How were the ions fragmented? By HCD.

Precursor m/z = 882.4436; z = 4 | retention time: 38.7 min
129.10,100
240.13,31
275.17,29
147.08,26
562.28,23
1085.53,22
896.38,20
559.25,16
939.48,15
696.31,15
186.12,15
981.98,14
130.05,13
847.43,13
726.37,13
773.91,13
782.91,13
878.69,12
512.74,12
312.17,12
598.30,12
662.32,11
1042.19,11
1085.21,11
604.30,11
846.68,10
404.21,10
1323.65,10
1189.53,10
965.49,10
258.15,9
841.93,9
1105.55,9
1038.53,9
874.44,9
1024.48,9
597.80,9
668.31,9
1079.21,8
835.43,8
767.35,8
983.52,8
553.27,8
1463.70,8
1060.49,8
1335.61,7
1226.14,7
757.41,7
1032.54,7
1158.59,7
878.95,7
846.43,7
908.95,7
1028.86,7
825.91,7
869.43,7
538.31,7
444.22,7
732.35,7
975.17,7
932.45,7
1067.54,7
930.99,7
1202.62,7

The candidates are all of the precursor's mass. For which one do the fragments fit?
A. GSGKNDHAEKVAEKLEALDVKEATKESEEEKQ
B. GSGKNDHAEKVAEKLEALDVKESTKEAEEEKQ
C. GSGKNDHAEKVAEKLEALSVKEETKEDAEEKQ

Answer: C
b and y ions with a match: 21 for A, 22 for B and 28 for C.

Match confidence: firm
Annotation: y1-17 (130.05) | y1 (147.08) | int(GK) (186.12) | y2-17 (258.15) | y2 (275.17) | b4-18 (312.17) | y3 (404.21) | b5 (444.22) | b10^2+ (512.74) | b11-18^2+ (553.27) | b6 (559.25) | b11^2+ (562.28) | b12^2+ (597.80) | b12^2+ iso1 (598.30) | y5 (604.30) | b13^2+ (662.32) | y11^2+ (668.31) | b7 (696.31) | b14^2+ (726.37) | y12^2+ (732.35) | b8 (767.35) | b15-18^2+ (773.91) | b15^2+ (782.91) | y30^4+ (846.43) | y30^4+ iso1 (846.68) | b16^2+ (847.43) | b17-17^2+ (874.44) | b9 (896.38) | y16-17^2+ (908.95) | b18-17^2+ (930.99) | b18^2+ (939.48) | b27^3+ (975.17) | y17^2+ (981.98) | b10 (1024.48) | b20^2+ (1032.54) | y18^2+ (1038.53) | y9-17 (1060.49) | b11-18 (1105.55) | y20-17^2+ (1158.59) | y10-17 (1189.53) | y21^2+ (1202.62) | b13 (1323.65) | y11 (1335.61) | y12 (1463.70)